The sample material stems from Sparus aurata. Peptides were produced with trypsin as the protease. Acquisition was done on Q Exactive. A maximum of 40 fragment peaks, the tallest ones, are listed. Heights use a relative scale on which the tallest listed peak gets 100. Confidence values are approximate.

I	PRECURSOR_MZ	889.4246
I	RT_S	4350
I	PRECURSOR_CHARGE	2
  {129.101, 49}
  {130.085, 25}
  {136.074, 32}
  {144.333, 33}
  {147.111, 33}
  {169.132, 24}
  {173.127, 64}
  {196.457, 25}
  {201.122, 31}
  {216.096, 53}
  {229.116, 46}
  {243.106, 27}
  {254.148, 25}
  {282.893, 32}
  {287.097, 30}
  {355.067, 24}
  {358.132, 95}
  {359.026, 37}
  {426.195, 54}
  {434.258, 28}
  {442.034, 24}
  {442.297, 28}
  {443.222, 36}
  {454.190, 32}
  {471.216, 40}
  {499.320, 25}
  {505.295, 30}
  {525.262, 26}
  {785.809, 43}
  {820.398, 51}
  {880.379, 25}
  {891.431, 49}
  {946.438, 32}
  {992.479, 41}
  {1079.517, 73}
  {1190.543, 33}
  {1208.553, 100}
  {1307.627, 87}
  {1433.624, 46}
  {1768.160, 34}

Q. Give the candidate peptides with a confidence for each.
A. AGNDLVESTAGEEASSLK
Match confidence: 99%

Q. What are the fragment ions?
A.
* 129.101 = y1-18
* 130.085 = y1-17
* 147.111 = y1
* 173.127 = SL-28 internal
* 201.122 = SL internal
* 229.116 = DL internal
* 243.106 = b3
* 287.097 = GND internal
* 358.132 = b4
* 434.258 = y4
* 443.222 = a5
* 454.190 = b5-17
* 471.216 = b5
* 505.295 = y5
* 820.398 = y8
* 891.431 = y9
* 992.479 = y10
* 1079.517 = y11
* 1190.543 = y12-18
* 1208.553 = y12
* 1307.627 = y13

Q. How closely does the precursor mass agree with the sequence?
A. -1.7 ppm, based on a calculated m/z of 889.4262.

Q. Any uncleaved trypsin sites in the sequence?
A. Zero missed sites.

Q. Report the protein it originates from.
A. Dystonin (DST, A0A671WQE1), residues 5126 to 5143.

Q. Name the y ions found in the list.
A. y1, y4, y5, y8, y9, y10, y11, y12 and y13.